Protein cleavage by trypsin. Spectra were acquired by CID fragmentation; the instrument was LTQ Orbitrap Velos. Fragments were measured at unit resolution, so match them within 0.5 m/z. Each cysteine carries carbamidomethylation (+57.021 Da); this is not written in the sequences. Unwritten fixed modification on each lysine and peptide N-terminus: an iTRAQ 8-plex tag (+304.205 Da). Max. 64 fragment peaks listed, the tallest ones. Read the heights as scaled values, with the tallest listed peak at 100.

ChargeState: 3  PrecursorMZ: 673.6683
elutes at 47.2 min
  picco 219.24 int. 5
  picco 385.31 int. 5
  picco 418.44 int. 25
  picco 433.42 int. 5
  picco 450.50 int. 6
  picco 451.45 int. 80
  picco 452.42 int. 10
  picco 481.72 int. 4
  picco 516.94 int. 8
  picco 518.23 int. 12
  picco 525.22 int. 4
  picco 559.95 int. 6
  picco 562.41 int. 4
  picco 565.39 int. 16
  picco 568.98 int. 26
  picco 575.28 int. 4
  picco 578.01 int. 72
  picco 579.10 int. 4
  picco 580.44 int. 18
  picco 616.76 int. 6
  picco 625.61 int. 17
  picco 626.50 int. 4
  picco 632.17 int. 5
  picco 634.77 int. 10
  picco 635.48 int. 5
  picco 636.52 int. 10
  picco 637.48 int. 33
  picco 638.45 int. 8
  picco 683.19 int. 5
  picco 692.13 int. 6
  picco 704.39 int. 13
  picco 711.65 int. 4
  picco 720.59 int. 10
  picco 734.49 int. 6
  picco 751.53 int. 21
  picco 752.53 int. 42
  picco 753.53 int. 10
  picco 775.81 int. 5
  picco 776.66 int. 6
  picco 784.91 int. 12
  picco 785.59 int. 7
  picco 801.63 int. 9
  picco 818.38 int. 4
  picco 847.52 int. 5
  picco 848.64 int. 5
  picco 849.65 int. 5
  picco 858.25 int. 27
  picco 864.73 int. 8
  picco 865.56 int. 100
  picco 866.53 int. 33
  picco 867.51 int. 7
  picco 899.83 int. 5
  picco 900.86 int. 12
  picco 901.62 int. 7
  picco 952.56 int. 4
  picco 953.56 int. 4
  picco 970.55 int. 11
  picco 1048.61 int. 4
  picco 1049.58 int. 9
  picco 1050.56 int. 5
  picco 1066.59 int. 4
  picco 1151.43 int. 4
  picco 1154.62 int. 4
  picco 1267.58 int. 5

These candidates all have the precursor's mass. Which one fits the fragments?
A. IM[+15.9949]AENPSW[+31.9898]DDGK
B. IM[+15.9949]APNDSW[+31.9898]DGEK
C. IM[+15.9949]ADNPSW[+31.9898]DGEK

Answer: C (IM[+15.9949]ADNPSW[+31.9898]DGEK). b and y ions that find a matching peak: 6 for A, 13 for B and 17 for C.

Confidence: fairly high
Peak annotations:
mz,ion
418.44,b1
451.45,y1
452.42,y1 isotope
562.41,y2-H2O
565.39,b2
568.98,y7-H2O(2+)
578.01,y7(2+)
580.44,y2
625.61,b8-H2O(2+)
634.77,y8(2+) or b8(2+)
636.52,b3
637.48,y3
638.45,y3 isotope
720.59,b10(2+)
751.53,b4
752.53,y4
753.53,y4 isotope
784.91,b11(2+)
801.63,y11(2+)
847.52,b5-H2O
865.56,b5
866.53,b5 isotope
952.56,y5-H2O
970.55,y5
1049.58,b7
1050.56,b7 isotope
1154.62,y7
1267.58,b8